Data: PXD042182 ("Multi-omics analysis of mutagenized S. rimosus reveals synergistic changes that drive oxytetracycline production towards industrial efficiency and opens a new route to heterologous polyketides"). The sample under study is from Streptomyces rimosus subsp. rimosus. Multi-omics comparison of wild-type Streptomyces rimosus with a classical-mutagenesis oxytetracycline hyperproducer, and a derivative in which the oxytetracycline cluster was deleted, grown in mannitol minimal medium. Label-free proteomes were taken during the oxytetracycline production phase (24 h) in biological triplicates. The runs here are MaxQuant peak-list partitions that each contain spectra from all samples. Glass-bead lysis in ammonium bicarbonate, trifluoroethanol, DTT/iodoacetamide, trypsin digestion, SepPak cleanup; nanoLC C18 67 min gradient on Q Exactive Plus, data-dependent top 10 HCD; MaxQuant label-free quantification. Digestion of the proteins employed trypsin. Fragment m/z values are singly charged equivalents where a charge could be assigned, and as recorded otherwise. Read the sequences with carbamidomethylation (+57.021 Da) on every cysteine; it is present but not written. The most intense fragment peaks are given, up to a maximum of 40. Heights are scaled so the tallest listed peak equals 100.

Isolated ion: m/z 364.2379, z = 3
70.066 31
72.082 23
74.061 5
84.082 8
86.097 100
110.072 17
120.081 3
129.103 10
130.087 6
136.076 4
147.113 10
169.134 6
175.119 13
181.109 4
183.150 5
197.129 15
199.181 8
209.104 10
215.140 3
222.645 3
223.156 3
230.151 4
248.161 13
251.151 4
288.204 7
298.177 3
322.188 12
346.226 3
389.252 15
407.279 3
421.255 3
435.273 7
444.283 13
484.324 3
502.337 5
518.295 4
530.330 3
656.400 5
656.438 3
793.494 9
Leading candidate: LIAHLVPVTK [99%]
Modifications: none
Elemental formula: C52H91N13O12
Share of listed intensity explained: 82%
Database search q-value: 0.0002
Taxon: Streptomyces rimosus
Measured neutral mass: 1089.692 Da
Residues whose order the peaks leave open: L1-A3, L5-V6, P7-V8
Peak annotations: immonium L/I at 86.10; immonium P at 70.07; immonium V at 72.08; immonium H at 110.07; int VP at 197.13; y4 at 444.28; y2 at 248.16; int IAH at 322.19; int AH at 209.10; y1-H2O at 129.10; y1 at 147.11; y7 at 793.49; immonium K-NH3 at 84.08; a2 at 199.18; b4 at 435.27; int VP-CO at 169.13; y1-NH3 at 130.09; y1++ at 74.06; int HL at 251.15; y2-H2O at 230.15; int AH-CO at 181.11; int AHLV at 421.26; int PVT at 298.18; a4 at 407.28; y4++ at 222.65; int HL-CO at 223.16; y6 at 656.44